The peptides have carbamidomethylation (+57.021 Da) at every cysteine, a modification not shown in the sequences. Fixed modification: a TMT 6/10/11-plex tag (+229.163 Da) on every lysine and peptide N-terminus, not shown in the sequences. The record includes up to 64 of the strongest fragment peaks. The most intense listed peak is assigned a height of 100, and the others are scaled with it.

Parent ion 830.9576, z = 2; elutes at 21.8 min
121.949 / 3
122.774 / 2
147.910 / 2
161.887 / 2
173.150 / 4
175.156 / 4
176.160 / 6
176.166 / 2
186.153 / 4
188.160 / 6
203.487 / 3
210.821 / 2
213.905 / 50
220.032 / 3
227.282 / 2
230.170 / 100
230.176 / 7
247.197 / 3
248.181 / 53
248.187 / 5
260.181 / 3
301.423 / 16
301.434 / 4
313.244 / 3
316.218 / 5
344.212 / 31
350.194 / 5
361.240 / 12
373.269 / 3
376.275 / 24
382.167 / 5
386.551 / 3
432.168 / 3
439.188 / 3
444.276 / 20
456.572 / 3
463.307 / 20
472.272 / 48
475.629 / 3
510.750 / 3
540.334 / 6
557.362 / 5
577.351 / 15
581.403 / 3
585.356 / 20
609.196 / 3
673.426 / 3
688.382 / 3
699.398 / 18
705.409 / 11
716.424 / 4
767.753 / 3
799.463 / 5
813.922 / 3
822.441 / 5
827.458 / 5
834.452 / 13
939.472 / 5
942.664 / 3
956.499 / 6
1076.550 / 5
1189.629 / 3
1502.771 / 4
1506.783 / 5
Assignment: NQLNQEQNSK (99%)
Chemical formula: C63[13C]8H119N19[15N]2O24; Share of listed intensity explained: 58%; Bond coverage: 9 of 9; Species: Mus musculus; Neutral mass: 1659.901 Da; Order not shown by the fragments: none
Interpreted peaks: 376.275 (y1) | 463.307 (y2) | 577.351 (y3) | 705.409 (y4) | 834.452 (y5) | 1076.550 (y7) | 1189.629 (y8) | 344.212 (b1) | 472.272 (b2) | 585.356 (b3) | 699.398 (b4) | 827.458 (b5) | 956.499 (b6) | 688.382 (y4-17) | 939.472 (b6-17) | 316.218 (a1) | 444.276 (a2) | 557.362 (a3) | 799.463 (a5) | 822.441 (precursor-17^2) | 230.170 (intact tag)

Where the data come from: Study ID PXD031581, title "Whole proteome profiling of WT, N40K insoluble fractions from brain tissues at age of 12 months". In terms of species, the sample is from Mus musculus. Recorded for this sample: run type: fraction series; material: hippocampus; time: 12 months of age; extract: RIPA-insoluble fraction (8 M urea, 2% SDS); tmt mix: wild type and N40K transgenic; fraction: 35. For digestion, trypsin was used. Note that the data were acquired on Q Exactive HF with HCD fragmentation.